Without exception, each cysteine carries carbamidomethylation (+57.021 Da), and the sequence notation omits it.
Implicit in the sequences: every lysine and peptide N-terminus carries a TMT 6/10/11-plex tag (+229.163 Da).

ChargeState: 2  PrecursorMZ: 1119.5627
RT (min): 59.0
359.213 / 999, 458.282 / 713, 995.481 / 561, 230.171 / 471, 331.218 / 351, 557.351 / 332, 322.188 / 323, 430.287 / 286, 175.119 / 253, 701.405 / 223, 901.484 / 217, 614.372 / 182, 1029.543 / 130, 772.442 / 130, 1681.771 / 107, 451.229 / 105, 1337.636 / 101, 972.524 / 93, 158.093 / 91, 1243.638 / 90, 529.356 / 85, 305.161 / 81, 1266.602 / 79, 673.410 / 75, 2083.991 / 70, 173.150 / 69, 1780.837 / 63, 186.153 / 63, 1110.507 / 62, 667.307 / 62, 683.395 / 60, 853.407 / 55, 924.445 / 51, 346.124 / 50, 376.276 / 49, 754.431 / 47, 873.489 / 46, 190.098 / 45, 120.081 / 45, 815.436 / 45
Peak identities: {"175.119": "y1 +R", "322.188": "y2 +F", "451.229": "y3 +E", "667.307": "y5 +SE", "853.407": "y7 +SV", "924.445": "y8 +A", "995.481": "y9 +A", "1110.507": "y10 +D", "1266.602": "y12 +GV", "1337.636": "y13 +A", "1681.771": "y17", "1780.837": "y18 +V", "359.213": "b1 +E", "458.282": "b2 +V", "557.351": "b3 +V", "614.372": "b4 +G", "701.405": "b5 +S", "772.442": "b6 +A", "901.484": "b7 +E", "972.524": "b8 +A", "1029.543": "b9 +G", "1243.638": "b11 +VD", "158.093": "y1-17", "305.161": "y2-17", "683.395": "b5-18", "754.431": "b6-18", "331.218": "a1", "430.287": "a2", "529.356": "a3", "673.410": "a5", "873.489": "a7", "346.124": "internal SEE", "120.081": "Imm-F", "230.171": "cleaved tag"}
Candidate: EVVGSAEAGVDAASVSEEFR, probability 99%
Formula: C92[13C]4H153N24[15N]O36
Precursor mass error: +4.2 ppm
Bonds covered: 17 of 19
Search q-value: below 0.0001
Protein match: Ovalbumin (SERPINB14, P01012)
Protein positions: 341-360
Observed mass: 2237.111 Da

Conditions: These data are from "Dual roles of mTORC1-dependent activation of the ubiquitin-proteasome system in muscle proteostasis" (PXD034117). Taxon: Mus musculus. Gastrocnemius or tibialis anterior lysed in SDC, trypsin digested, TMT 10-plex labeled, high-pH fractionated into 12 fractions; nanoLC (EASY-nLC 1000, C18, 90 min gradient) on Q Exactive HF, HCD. Recorded for this sample: material: skeletal muscle. Protein cleavage by trypsin. These spectra were measured on Q Exactive HF.